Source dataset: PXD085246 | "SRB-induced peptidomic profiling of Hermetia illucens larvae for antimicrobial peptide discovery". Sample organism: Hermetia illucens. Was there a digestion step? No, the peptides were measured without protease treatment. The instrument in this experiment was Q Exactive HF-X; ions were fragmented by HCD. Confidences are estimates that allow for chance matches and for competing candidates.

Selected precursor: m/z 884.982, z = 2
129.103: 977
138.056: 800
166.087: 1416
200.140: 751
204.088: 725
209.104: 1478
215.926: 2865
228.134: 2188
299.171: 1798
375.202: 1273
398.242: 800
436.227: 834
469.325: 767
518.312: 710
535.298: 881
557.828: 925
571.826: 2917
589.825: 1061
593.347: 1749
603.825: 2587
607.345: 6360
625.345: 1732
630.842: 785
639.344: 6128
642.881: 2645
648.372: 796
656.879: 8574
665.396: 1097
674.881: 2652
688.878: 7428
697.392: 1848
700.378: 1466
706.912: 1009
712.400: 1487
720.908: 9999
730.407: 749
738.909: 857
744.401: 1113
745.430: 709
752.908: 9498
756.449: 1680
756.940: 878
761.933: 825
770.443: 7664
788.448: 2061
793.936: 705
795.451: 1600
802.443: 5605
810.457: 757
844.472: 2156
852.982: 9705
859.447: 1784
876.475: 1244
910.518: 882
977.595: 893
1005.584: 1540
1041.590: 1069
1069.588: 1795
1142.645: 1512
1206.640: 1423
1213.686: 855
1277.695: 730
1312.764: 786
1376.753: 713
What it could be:
1. (ac)-M(ox)QKRKEPIHAVQVF | 0.98
Formula: C79H129N23O21S
Theoretical neutral mass: 1767.9454 Da
Bond coverage: 8 of 13
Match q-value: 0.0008
From protein: Small ribosomal subunit protein uS9 (HERILL_LOCUS9348, A0A7R8UTT0)
Position in protein: 1-14
Species: Hermetia illucens
Peak annotations:
129.103: 977 (unknown)
138.056: 800 (unknown)
166.087: 1416 (y1)
200.140: 751 (unknown)
204.088: 725 (unknown)
209.104: 1478 (unknown)
215.926: 2865 (unknown)
228.134: 2188 (unknown)
299.171: 1798 (AVQ internal)
375.202: 1273 (y3-18)
398.242: 800 (AVQV internal)
436.227: 834 (unknown)
469.325: 767 (unknown)
518.312: 710 (PIHAV internal)
535.298: 881 (b8^2)
557.828: 925 (unknown)
571.826: 2917 (unknown)
589.825: 1061 (unknown)
593.347: 1749 (unknown)
603.825: 2587 (b9^2)
607.345: 6360 (unknown)
625.345: 1732 (unknown)
630.842: 785 (unknown)
639.344: 6128 (b10^2)
642.881: 2645 (unknown)
648.372: 796 (unknown)
656.879: 8574 (unknown)
665.396: 1097 (unknown)
674.881: 2652 (unknown)
688.878: 7428 (b11^2)
697.392: 1848 (unknown)
700.378: 1466 (y6)
706.912: 1009 (unknown)
712.400: 1487 (b5-18)
720.908: 9999 (unknown)
730.407: 749 (b5)
738.909: 857 (unknown)
744.401: 1113 (b12-17^2)
745.430: 709 (unknown)
752.908: 9498 (b12^2)
756.449: 1680 (unknown)
756.940: 878 (unknown)
761.933: 825 (unknown)
770.443: 7664 (unknown)
788.448: 2061 (unknown)
793.936: 705 (b13-17^2)
795.451: 1600 (b6-64)
802.443: 5605 (b13^2)
810.457: 757 (unknown)
844.472: 2156 (unknown)
852.982: 9705 (precursor-64^2)
859.447: 1784 (b6)
876.475: 1244 (precursor-17^2)
910.518: 882 (y8)
977.595: 893 (unknown)
1005.584: 1540 (b8-64)
1041.590: 1069 (a8)
1069.588: 1795 (b8)
1142.645: 1512 (b9-64)
1206.640: 1423 (b9)
1213.686: 855 (b10-64)
1277.695: 730 (unknown)
1312.764: 786 (unknown)
1376.753: 713 (b11)